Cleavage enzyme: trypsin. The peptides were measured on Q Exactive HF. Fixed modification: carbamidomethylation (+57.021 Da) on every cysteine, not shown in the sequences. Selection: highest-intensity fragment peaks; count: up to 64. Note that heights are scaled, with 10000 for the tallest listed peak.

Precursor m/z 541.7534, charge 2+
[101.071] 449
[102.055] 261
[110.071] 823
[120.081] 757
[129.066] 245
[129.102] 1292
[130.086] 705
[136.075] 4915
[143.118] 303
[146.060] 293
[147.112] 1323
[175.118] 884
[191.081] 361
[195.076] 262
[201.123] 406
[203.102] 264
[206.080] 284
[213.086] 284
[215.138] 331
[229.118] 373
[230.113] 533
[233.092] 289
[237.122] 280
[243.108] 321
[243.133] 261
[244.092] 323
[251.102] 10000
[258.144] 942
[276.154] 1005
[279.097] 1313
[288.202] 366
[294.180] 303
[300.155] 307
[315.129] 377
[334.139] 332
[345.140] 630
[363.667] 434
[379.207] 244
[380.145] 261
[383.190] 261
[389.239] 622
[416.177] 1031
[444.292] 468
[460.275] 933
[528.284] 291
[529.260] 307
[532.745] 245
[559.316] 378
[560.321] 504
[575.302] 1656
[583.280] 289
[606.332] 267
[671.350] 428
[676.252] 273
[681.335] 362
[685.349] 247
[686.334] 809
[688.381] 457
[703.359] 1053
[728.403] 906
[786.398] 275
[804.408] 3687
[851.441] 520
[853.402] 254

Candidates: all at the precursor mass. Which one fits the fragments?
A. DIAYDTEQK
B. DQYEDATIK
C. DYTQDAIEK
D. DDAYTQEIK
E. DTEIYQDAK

Which one? C, DYTQDAIEK.

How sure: 99%
Peak annotations: 101.071 immonium Q; 102.055 immonium E; 129.102 y1-H2O; 130.086 y1-NH3; 136.075 immonium Y; 147.112 y1; 215.138 IE-CO internal; 230.113 TQ internal; 243.133 IE internal; 244.092 QD internal; 251.102 a2; 258.144 y2-H2O; 276.154 y2; 279.097 b2; 300.155 DAI internal; 315.129 QDA internal; 345.140 TQD internal; 380.145 b3; 389.239 y3; 416.177 TQDA internal; 460.275 y4; 532.745 p-H2O²⁺; 575.302 y5; 676.252 b6-H2O; 685.349 y6-H2O; 686.334 y6-NH3; 703.359 y6; 786.398 y7-H2O; 804.408 y7